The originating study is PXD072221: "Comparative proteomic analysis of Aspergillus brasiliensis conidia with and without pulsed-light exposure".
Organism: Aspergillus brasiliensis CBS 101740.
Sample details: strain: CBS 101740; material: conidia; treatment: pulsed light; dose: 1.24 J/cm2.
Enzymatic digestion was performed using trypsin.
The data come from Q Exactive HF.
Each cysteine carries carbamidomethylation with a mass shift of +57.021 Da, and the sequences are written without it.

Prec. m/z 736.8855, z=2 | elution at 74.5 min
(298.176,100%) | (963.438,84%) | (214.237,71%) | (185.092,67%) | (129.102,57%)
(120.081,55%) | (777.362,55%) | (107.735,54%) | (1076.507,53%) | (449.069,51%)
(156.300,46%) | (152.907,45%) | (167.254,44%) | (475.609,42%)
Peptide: SPLVIWDDADLTK
Assignment confidence: highly likely
Close rivals: none found
Molecular formula: C67H105N15O22 | Precursor error: +0.4 ppm | Share of listed intensity explained: 44% | Bonds covered: 4 of 12 | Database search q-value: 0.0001 | Protein match: aldehyde dehydrogenase (NAD(+)) (ASPBRDRAFT_33923, A0A1L9U790) | Neutral mass: 1471.756 Da
Fragment matches:
129.102	y1-H2O+
185.092	b2+
298.176	b3+
777.362	y7+
963.438	y8+